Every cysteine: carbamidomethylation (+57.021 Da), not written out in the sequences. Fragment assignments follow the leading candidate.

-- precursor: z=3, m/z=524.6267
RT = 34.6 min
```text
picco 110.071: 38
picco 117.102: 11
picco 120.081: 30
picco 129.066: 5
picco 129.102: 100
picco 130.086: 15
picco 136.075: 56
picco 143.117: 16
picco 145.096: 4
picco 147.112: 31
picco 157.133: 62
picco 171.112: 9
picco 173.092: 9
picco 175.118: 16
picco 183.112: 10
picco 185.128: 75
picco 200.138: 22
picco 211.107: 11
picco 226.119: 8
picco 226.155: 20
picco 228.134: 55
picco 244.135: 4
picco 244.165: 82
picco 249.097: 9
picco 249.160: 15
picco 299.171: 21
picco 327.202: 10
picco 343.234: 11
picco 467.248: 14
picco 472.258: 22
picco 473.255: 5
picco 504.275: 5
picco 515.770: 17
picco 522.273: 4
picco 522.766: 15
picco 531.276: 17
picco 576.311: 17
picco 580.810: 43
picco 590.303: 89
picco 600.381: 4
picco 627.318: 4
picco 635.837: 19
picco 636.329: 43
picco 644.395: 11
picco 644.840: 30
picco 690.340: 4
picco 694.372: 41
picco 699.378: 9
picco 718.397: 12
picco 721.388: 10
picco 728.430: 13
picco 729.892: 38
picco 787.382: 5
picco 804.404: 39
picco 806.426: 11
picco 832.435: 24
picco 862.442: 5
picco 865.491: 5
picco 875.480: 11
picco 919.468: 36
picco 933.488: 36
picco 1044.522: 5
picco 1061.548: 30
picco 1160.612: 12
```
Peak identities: y1 175.118; y5 590.303; y6 718.397; y7 832.435; y8 933.488; y8²⁺ 467.248; y9 1061.548; y9²⁺ 531.276; y10 1160.612; y10²⁺ 580.810; y11²⁺ 644.840; y12²⁺ 694.372; y13²⁺ 729.892; b2 185.128; b13²⁺ 699.378; y9-NH3 1044.522; y9-H2O²⁺ 522.273; y9-NH3²⁺ 522.766; y11-H2O²⁺ 635.837; y11-NH3²⁺ 636.329; a2 157.133; int AV-CO 143.117; int AV 171.112; int VQ-CO 200.138; int KP 226.155; int VQ 228.134; int AVQ 299.171; int VQV 327.202; imm. F 120.081
Proposed sequence: IAVQVQTNKPFNGR
Posterior probability: 99%
Elemental formula: C69H114N22O20
Theoretical neutral mass: 1570.8580 Da
Error: +0.2 ppm
Intensity explained: 56%
Cleavages seen: 10 of 13
Neutral mass: 1570.858 Da
Residues whose order the peaks leave open: P10-G13

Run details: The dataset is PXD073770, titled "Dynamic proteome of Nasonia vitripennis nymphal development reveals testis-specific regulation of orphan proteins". organism=Nasonia vitripennis. The peptides come from proteins digested with trypsin. Instrument used: Q Exactive HF.